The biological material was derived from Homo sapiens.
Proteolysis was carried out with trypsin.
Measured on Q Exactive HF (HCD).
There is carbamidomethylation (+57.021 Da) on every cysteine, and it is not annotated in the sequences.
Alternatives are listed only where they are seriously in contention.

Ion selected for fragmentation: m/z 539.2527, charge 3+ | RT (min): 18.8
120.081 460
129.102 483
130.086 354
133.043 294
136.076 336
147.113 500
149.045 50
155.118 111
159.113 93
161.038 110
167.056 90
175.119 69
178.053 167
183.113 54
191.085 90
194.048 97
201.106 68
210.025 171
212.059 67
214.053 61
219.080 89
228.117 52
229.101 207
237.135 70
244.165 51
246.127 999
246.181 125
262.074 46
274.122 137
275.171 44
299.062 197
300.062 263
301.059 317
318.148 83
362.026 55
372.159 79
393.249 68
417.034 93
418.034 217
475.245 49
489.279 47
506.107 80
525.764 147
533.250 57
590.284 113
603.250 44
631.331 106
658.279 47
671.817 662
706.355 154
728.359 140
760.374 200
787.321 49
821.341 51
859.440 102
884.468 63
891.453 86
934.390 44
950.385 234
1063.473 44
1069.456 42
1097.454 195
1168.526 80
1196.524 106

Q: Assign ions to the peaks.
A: imm(F) at 120.081, y1-18 at 129.102, y1-17 at 130.086, a1 at 133.043, imm(Y) at 136.076, y1 at 147.113, a2 at 246.127, y2 at 246.181, b2 at 274.122, y3 at 393.249, y8(2+) at 525.764, p-18(3+) at 533.250, y9(2+) at 590.284, b9-18(2+) at 603.250, y10(2+) at 671.817, y11(2+) at 728.359

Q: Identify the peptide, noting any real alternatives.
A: CLYENREEEFVK [0.99]

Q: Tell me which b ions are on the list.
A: b2.

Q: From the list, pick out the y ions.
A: y1, y2, y3, y8, y9, y10 and y11.

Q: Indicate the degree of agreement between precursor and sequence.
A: The m/z calculates to 539.2522, so the error is +0.9 ppm.

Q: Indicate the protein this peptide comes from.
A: NACHT, LRR and PYD domains-containing protein 11 (NLRP11, P59045), residues 548 to 559.